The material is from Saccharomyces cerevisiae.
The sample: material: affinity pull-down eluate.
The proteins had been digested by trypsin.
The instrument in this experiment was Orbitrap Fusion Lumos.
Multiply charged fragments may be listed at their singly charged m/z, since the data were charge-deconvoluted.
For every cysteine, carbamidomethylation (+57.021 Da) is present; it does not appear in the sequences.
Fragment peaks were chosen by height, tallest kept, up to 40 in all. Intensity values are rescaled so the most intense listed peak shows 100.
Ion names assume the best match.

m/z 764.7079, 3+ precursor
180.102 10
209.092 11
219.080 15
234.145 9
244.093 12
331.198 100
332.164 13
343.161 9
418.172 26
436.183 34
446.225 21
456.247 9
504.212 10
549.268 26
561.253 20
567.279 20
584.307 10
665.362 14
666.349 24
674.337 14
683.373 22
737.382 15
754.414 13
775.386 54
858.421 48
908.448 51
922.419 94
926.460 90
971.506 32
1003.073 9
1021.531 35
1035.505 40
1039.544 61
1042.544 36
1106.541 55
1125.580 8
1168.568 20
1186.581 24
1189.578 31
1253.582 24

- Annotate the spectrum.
  234.145	y2 +SK
331.198	y3 +P
446.225	y4 +D
561.253	y5 +D
674.337	y6 +L
775.386	y7 +T
922.419	y8 +M[+15.9949]
1035.505	y9 +I
1106.541	y10 +A
1253.582	y11 +M[+15.9949]
584.307	b6
683.373	b7 +V
754.414	b8 +A
926.460	b10 +GD
1039.544	b11 +I
1186.581	b12 +M[+15.9949]
858.421	y8-64
971.506	y9-64
1042.544	y10-64
1189.578	y11-64
209.092	b2-17
567.279	b6-17
665.362	b7-18
666.349	b7-17
737.382	b8-17
908.448	b10-18
1021.531	b11-18
1168.568	b12-18
219.080	M[+15.9949]A internal
244.093	AGD internal
332.164	IM[+15.9949]A internal
343.161	PGST internal
456.247	PGSTI internal

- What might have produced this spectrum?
  QPGSTIVAGDIM[+15.9949]AIM[+15.9949]TLDDPSK, probability 99%

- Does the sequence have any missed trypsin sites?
  No missed sites.

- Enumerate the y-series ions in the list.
  y2, y3, y4, y5, y6, y7, y8, y9, y10 and y11.

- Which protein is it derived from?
  Acetyl-CoA carboxylase (ACC1, Q00955), residues 753 to 774.

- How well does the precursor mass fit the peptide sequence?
  The m/z calculates to 764.7081, so the error is -0.3 ppm.